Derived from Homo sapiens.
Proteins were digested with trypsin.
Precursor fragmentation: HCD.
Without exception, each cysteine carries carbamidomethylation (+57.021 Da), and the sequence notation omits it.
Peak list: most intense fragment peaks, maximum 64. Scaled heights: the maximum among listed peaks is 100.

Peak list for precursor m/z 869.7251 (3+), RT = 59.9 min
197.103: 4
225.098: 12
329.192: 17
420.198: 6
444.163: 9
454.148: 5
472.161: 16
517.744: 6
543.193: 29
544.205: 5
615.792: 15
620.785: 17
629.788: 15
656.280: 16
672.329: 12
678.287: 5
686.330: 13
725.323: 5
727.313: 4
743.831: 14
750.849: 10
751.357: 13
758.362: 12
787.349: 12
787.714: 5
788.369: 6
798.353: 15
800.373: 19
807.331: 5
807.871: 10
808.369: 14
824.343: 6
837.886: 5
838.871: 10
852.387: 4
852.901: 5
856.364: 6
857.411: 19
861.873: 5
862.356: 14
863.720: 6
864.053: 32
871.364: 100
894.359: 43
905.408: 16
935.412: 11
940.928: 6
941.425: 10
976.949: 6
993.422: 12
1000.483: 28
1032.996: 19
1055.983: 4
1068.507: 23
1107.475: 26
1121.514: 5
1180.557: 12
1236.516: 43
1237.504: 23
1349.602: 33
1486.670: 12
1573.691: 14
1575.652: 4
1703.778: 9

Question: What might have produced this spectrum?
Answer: SCSHALAAHVSHLENVSEEEMNR
Confidence in the match: near certain, 99%

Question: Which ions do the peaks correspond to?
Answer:
- internal SH-28, 197.103
- internal SH, 225.098
- y3, 420.198
- a4, 444.163
- b4-18, 454.148
- b4, 472.161
- b10^2, 517.744
- b5, 543.193
- b12-18^2, 620.785
- b12^2, 629.788
- b6, 656.280
- y5, 678.287
- b13^2, 686.330
- b7, 727.313
- y12^2, 743.831
- b14^2, 750.849
- b14^2 isotope, 751.357
- y20^3, 758.362
- y13^2, 787.349
- b8, 798.353
- y6, 807.331
- b15^2, 807.871
- b15^2 isotope, 808.369
- b16^2, 857.411
- precursor-18^3, 863.720
- precursor-17^3, 864.053
- y7, 894.359
- y15^2, 905.408
- b9, 935.412
- y16^2, 940.928
- y16^2 isotope, 941.425
- y8, 993.422
- y18^2, 1032.996
- y19^2, 1068.507
- y9, 1107.475
- b11, 1121.514
- y21^2, 1180.557
- y10, 1236.516
- y11, 1349.602
- y12, 1486.670
- y13, 1573.691